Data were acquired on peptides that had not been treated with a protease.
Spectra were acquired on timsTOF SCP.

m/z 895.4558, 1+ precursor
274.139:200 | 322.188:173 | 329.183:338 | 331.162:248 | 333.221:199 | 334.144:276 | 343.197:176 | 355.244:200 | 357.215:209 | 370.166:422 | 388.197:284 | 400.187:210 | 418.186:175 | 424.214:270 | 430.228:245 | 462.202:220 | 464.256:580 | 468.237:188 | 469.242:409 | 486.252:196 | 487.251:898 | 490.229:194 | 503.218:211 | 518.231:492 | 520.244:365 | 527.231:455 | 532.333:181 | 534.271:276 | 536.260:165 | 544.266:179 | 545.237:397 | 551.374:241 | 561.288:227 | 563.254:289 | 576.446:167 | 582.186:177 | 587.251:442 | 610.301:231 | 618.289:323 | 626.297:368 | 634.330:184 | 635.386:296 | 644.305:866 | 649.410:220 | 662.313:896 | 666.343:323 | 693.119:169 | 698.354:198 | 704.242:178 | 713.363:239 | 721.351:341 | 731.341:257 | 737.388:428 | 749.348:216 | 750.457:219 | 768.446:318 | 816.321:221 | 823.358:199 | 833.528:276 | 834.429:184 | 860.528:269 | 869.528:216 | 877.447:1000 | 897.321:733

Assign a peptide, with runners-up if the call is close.
GTATTMVSK (99%)

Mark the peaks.
274.139: int. TAT
331.162: b4
333.221: y3
334.144: int. TTM
464.256: y4
545.237: b6-H2O
563.254: b6
634.330: a7
644.305: b7-H2O
662.313: b7
666.343: y6
721.351: a8
731.341: b8-H2O
737.388: y7
749.348: b8
877.447: prec-H2O

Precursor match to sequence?
Expected m/z 895.4553; deviation +0.5 ppm.

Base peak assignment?
m/z 877.447: prec-H2O, the whole peptide after loss of water.

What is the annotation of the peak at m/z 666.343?
The ion y6 gives the peak at m/z 666.343; it corresponds to the last 6 residues (TTMVSK), charge 1+.